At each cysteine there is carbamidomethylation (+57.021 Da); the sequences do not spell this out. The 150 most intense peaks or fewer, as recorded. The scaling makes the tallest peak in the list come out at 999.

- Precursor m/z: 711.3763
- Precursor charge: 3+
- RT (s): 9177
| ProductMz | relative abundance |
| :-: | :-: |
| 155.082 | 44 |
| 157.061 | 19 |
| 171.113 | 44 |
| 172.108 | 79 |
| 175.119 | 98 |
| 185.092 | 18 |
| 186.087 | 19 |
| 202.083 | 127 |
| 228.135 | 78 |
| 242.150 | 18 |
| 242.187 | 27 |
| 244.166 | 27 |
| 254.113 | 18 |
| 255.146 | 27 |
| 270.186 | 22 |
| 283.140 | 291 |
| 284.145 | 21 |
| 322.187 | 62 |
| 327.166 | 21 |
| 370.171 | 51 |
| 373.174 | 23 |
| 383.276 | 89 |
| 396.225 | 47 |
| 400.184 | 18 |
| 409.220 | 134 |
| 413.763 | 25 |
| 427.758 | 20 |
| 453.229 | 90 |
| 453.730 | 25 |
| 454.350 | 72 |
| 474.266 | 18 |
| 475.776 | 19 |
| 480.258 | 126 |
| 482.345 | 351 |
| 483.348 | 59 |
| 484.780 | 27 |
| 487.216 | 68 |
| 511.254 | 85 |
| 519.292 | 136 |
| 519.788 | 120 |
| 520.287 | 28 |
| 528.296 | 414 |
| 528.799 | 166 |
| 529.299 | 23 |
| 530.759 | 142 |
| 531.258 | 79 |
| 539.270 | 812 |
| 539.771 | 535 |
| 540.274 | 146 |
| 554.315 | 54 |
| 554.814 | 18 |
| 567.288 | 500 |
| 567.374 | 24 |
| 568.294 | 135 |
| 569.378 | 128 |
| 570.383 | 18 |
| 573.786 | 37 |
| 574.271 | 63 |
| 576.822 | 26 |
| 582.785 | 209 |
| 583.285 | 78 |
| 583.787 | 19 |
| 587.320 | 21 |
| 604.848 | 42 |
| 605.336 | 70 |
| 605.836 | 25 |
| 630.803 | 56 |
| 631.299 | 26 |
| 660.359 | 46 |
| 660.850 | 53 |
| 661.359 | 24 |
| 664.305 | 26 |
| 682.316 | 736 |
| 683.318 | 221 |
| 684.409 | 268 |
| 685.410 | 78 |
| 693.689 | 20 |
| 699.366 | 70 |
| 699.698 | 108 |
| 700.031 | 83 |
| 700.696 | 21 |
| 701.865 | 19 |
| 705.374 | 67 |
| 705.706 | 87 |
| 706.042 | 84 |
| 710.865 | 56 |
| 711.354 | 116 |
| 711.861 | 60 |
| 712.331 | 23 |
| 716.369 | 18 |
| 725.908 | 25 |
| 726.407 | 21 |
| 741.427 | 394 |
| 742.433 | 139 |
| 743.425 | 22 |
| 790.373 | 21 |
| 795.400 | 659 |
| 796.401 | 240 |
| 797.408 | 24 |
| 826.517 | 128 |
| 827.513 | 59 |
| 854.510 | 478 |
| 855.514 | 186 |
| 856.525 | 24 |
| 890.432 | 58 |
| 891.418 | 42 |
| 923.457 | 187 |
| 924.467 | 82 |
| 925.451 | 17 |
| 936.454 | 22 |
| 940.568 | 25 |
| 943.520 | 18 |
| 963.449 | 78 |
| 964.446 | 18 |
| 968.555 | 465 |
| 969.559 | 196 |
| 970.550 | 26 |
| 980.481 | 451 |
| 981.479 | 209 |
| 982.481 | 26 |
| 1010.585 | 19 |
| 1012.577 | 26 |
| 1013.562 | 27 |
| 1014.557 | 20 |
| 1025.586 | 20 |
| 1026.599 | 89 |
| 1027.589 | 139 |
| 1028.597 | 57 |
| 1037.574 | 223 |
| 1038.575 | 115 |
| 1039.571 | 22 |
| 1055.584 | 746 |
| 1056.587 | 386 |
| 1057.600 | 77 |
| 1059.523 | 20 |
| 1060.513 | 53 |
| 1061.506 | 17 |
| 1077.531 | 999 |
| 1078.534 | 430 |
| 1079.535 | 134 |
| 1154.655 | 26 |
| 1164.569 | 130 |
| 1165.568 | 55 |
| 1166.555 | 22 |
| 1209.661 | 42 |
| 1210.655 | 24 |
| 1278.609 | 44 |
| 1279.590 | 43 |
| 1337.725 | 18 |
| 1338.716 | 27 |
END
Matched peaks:
175.119 → y1 +R
322.187 → y2 +F
409.220 → y3 +S
480.258 → y4 +A
567.288 → y5 +S
682.316 → y6 +D
795.400 → y7 +L
923.457 → y8 +Q
980.481 → y9 +G
1077.531 → y10 +P
539.270 → y10++
1164.569 → y11 +S
582.785 → y11++
1278.609 → y12 +N
383.276 → b3 +RLL
482.345 → b4 +V
569.378 → b5 +S
684.409 → b6 +N(deam)
741.427 → b7 +G
854.510 → b8 +L
427.758 → b8++
968.555 → b9 +N
484.780 → b9++
1055.584 → b10 +S
528.296 → b10++
576.822 → b11++ +P
1209.661 → b12 +G
605.336 → b12++
1337.725 → b13 +Q
725.908 → b14++ +L
664.305 → y6-H2O
453.229 → y8-H2O++
963.449 → y9-NH3
1059.523 → y10-H2O
1060.513 → y10-NH3
530.759 → y10-NH3++
573.786 → y11-H2O++
574.271 → y11-NH3++
630.803 → y12-H2O++
475.776 → b9-H2O++
1037.574 → b10-H2O
519.292 → b10-H2O++
660.359 → b13-H2O++
660.850 → b13-NH3++
454.350 → a4
826.517 → a8
1027.589 → a10
705.374 → p-H2O+++
155.082 → internal-PG
171.113 → internal-GL
185.092 → internal-SP
186.087 → internal-GQ
202.083 → internal-NS
228.135 → internal-LN
242.150 → internal-QL
283.140 → internal-PGQ
370.171 → internal-SPGQ
373.174 → internal-SN(deam)GL
396.225 → internal-PGQL
400.184 → internal-N(deam)GLN
511.254 → internal-PGQLD
284.145 → internal-PGQ M+1
453.730 → y8-H2O++ M+1
483.348 → b4 M+1
519.788 → b10-H2O++ M+1
520.287 → b10-H2O++ M+2
528.799 → b10++ M+1
529.299 → b10++ M+2
531.258 → y10-NH3++ M+1
539.771 → y10++ M+1
540.274 → y10++ M+2
568.294 → y5 M+1
570.383 → b5 M+1
583.285 → y11++ M+1
583.787 → y11++ M+2
605.836 → b12++ M+1
683.318 → y6 M+1
685.410 → b6 M+1
705.706 → p-H2O+++ M+1
706.042 → p-H2O+++ M+2
726.407 → b14++ M+1
742.433 → b7 M+1
796.401 → y7 M+1
797.408 → y7 M+2
855.514 → b8 M+1
856.525 → b8 M+2
924.467 → y8 M+1
964.446 → y9-NH3 M+1
969.559 → b9 M+1
981.479 → y9 M+1
982.481 → y9 M+2
1028.597 → a10 M+1
1038.575 → b10-H2O M+1
1039.571 → b10-H2O M+2
1056.587 → b10 M+1
1057.600 → b10 M+2
1078.534 → y10 M+1
1079.535 → y10 M+2
1165.568 → y11 M+1
1210.655 → b12 M+1
Best hit: RLLVSN(deam)GLNSPGQLDSASFR 99%
PTMs: deamidation on N6
Calculated monoisotopic mass: 2131.1022 Da
Mass error: +2.3 ppm
Share of listed intensity explained: 90%
Bond coverage: 17 of 19
Stretches of unproven order: R1-L3

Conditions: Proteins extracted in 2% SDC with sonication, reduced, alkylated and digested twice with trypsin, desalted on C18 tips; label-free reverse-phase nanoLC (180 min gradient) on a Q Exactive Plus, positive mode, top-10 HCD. Sample conditions: organism: Synechococcus; treatment: cyanophage infection. Digestion was done with trypsin. Fragmentation type: HCD.